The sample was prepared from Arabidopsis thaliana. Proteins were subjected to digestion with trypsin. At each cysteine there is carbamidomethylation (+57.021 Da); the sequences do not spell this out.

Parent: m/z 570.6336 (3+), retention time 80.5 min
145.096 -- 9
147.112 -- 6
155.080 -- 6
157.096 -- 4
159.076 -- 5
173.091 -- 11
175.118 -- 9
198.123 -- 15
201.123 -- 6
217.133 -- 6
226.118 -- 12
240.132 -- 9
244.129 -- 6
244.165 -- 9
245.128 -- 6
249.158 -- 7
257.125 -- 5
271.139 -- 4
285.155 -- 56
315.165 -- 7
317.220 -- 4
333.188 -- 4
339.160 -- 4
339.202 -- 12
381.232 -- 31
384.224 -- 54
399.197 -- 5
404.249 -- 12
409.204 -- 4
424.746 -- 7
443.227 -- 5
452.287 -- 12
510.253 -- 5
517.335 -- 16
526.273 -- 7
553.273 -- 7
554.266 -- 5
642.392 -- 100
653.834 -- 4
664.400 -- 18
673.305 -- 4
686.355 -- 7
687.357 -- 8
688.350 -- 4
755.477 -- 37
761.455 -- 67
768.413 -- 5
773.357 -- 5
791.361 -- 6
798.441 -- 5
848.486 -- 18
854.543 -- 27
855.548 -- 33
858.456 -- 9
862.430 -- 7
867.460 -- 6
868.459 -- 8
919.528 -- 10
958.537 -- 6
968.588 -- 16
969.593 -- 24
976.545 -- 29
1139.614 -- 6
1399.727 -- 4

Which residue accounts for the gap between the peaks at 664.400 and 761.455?
The match is proline (P): gap 97.055, residue mass 97.053.

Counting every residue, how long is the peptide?
17 residues long.

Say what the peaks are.
147.11 [y1 +K], 317.22 [y3 +GL], 404.25 [y4 +S], 517.34 [y5 +L], 664.40 [y6 +F], 761.46 [y7 +P], 381.23 [y7++], 848.49 [y8 +S], 424.75 [y8++], 919.53 [y9 +A], 976.55 [y10 +G], 1139.61 [y11 +Y], 173.09 [b2 +AT], 244.13 [b3 +A], 315.17 [b4 +A], 443.23 [b5 +Q], 791.36 [b8 +QYG], 958.54 [y10-H2O], 155.08 [b2-H2O], 226.12 [b3-H2O], 553.27 [b6-H2O], 773.36 [b8-H2O], 145.10 [a2], 271.14 [internal AAQ], 399.20 [internal AAQQ]

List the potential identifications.
ATAAQQYGASPFLSGLK
Estimated confidence: 99%
Runners-up: none close

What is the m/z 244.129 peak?
The m/z 244.129 peak is b3, meaning the first 3 residues (ATA), charge 1+.

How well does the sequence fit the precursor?
Since the calculated m/z is 570.6334, the error works out to +0.3 ppm.

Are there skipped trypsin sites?
Zero missed sites.